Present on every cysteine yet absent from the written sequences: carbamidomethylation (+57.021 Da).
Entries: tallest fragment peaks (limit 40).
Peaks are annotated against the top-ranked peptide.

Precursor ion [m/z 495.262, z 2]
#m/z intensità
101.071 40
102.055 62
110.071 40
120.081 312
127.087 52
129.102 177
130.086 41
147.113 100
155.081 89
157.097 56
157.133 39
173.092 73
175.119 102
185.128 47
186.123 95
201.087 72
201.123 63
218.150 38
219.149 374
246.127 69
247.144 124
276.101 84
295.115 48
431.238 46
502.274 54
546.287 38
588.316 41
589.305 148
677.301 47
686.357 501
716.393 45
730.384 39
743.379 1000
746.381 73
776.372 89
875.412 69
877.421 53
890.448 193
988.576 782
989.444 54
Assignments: 101.071 imm Q; 120.081 imm F; 127.087 int GP-CO; 155.081 int GP; 175.119 y1; 219.149 a2; 247.144 b2; 431.238 y3; 502.274 y4; 589.305 y5; 686.357 y6; 743.379 y7; 890.448 y8
Likeliest peptide: VFGPSAQQR, 0.99
Modified residues: none; Molecular formula: C43H68N14O13; Bonds covered: 7 of 8; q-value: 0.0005; Precursor neutral mass: 988.509 Da

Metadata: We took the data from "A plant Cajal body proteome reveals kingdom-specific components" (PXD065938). The origin of the sample is Nicotiana benthamiana. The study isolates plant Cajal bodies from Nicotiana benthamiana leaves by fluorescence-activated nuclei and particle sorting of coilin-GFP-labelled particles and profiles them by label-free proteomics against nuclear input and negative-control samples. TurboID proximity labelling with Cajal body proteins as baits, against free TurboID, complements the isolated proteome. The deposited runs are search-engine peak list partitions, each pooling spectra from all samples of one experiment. Recorded for this sample: material: leaf nuclear fractions and isolated Cajal bodies; extract: fluorescence-activated sorted nuclei and particles, crosslink reversed; method: label-free, Orbitrap Exploris 480, top20 HCD; pooled peak list. Protease used: trypsin. The software merged each recognised isotope cluster into one peak at charge 1.